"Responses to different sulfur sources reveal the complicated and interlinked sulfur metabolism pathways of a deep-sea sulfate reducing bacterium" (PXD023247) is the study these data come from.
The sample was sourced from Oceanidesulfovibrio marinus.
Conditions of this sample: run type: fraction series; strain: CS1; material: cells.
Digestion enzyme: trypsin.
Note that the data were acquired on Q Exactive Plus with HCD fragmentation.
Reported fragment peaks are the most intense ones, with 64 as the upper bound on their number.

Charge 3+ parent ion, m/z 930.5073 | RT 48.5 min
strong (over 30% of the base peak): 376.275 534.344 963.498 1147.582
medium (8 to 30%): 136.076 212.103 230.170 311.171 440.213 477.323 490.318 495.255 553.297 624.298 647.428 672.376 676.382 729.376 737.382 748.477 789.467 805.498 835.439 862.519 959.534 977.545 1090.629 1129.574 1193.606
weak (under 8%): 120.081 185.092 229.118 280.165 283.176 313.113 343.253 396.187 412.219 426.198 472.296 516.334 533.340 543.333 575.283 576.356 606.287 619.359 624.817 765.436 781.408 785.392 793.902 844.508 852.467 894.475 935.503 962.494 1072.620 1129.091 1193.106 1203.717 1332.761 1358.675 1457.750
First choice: [TMT6plex]-LEAEYQPSPNVELLDGGTLGTK[TMT6plex]
Certainty: 99%
Modifications: a TMT 6/10/11-plex tag on the N-terminus and a TMT 6/10/11-plex tag on K22; Molecular formula: C118[13C]8H203N27[15N]2O41; Mass error: +3.6 ppm; Explained intensity: 79%; Cleavages seen: 19 of 21
Peak annotations: 376.275 y1, 477.323 y2, 534.344 y3, 647.428 y4, 748.477 y5, 805.498 y6, 862.519 y7, 977.545 y8, 1090.629 y9, 1203.717 y10, 1332.761 y11, 343.253 b1, 472.296 b2, 543.333 b3, 672.376 b4, 835.439 b5, 963.498 b6, 1147.582 b8, 1358.675 b10, 1457.750 b11, 516.334 y3-18, 844.508 y7-18, 959.534 y8-18, 1072.620 y9-18, 1129.574 b8-18, 935.503 a6, 185.092 PS internal, 212.103 PN internal, 229.118 VE internal, 311.171 PNV internal, 396.187 PSPN internal, 440.213 PNVE internal, 495.255 PSPNV internal, 553.297 PNVEL internal, 624.298 PSPNVE internal, 136.076 imm. Y, 230.170 whole tag